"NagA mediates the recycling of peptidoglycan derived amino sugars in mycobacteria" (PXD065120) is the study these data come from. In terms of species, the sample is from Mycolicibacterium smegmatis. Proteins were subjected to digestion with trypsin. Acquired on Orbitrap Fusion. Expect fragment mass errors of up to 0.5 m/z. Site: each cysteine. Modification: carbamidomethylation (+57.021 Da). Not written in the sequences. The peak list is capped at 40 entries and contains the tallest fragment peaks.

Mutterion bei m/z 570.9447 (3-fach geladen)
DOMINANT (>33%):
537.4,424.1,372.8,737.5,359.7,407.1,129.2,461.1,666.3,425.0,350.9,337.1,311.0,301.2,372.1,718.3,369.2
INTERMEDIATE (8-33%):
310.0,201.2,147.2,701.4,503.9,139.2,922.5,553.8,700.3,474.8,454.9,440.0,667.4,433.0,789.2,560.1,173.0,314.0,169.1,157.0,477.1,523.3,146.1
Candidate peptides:
  GHHEVGTAGQAEINYK	confident
Mods: none
Calculated monoisotopic mass: 1709.8121 Da
Error: +0.1 ppm
Fragment ions: y1 +K (147.2); y2 +Y (310.0); y3 +N (424.1); y4 +I (537.4); y5 +E (666.3); y6 +A (737.5); y6^2+ (369.2); y8 +GQ (922.5); b4 (461.1); b5 +V (560.1); b7 +GT (718.3); b7^2+ (359.7); b8 +A (789.2); b11^2+ +GQA (523.3); b14^2+ +EIN (701.4); b3-H2O (314.0); b7-H2O (700.3)